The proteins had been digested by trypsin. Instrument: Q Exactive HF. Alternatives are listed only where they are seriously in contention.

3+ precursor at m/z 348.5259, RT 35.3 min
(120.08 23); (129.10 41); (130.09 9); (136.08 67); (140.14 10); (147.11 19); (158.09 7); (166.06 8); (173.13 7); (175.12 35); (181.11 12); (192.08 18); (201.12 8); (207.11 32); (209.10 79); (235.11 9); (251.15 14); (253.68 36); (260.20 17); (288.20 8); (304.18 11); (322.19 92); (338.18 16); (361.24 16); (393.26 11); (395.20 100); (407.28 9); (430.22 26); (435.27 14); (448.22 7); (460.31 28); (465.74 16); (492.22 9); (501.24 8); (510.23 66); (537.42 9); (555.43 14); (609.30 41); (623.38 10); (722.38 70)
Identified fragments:
- y1, 175.12
- y2, 338.18
- y3, 395.20
- y4, 510.23
- y5, 609.30
- y6, 722.38
- y7²⁺, 430.22
- y8²⁺, 465.74
- b3, 322.19
- b4, 435.27
- y1-NH3, 158.09
- y4-H2O, 492.22
- b3-H2O, 304.18
- a4, 407.28
- internal AH-CO, 181.11
- internal AH, 209.10
- internal HL, 251.15
- Y immonium, 136.08
Candidate: LAHLVDGYR (confidence 99%)
Mods: none | Molecular formula: C47H74N14O13 | Theoretical neutral mass: 1042.5560 Da | Precursor mass error: -0.1 ppm | Matched intensity: 66% | Measured neutral mass: 1042.556 Da | Residues the ladder does not order: none